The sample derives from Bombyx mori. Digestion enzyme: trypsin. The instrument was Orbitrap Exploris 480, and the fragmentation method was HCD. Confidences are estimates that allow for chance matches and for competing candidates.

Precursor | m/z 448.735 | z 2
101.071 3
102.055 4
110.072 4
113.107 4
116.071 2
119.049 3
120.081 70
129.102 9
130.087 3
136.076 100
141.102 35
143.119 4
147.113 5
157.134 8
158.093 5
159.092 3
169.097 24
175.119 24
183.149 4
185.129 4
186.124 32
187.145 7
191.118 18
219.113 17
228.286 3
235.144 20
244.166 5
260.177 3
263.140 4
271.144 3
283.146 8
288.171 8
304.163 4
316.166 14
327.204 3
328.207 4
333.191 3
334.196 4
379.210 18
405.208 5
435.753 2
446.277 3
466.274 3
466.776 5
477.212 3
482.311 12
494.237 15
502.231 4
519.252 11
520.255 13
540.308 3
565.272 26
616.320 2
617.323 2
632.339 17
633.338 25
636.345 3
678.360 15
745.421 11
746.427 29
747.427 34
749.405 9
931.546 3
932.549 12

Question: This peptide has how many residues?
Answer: Length: 8 residues.

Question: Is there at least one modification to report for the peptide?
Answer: Yes, the peptide has deamidation on N5.

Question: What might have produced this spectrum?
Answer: FAIAN[Deamidated]GFR [very high]

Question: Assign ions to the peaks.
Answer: imm(F) (120.081), y1-17 (158.093), y1 (175.119), a2 (191.118), b2 (219.113), y3 (379.210), y4-17 (477.212), y4 (494.237), y5 (565.272), y6 (678.360)

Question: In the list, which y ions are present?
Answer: y1, y3, y4, y5 and y6.

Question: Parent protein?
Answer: Iron hydrogenase small subunit domain-containing protein (101738913, A0A8R1WGH4), residues 365 to 372.